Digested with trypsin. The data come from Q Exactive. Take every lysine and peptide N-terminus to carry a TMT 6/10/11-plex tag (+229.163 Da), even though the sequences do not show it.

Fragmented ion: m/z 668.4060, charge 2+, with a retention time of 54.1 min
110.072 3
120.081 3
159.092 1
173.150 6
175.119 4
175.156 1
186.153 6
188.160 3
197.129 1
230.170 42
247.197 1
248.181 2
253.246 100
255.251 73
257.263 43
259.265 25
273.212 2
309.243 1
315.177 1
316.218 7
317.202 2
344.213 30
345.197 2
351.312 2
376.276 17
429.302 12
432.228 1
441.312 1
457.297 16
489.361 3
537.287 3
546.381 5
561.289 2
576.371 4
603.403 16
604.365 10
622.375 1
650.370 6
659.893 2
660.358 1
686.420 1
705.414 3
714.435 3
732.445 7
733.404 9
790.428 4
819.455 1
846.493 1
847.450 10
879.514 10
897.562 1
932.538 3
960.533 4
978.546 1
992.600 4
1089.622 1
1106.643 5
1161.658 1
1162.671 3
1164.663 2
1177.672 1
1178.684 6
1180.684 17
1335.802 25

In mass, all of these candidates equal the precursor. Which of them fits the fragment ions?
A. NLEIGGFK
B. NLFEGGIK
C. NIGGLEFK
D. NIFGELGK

B = NLFEGGIK. Matched fragment ions of the b and y series: 6 for A, 14 for B, 6 for C and 10 for D.

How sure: high
Peak assignments:
230.170	tag ion
344.213	b1
1335.802	p
376.276	y1
457.297	b2
603.403	y4
429.302	a2
847.450	b6
604.365	b3
879.514	y6
733.404	b4
316.218	a1
732.445	y5
546.381	y3
790.428	b5
960.533	b7
992.600	y7
576.371	a3
705.414	a4
932.538	a7
489.361	y2
714.435	y5-H2O
120.081	imm. F
659.893	p-NH3(2+)
819.455	a6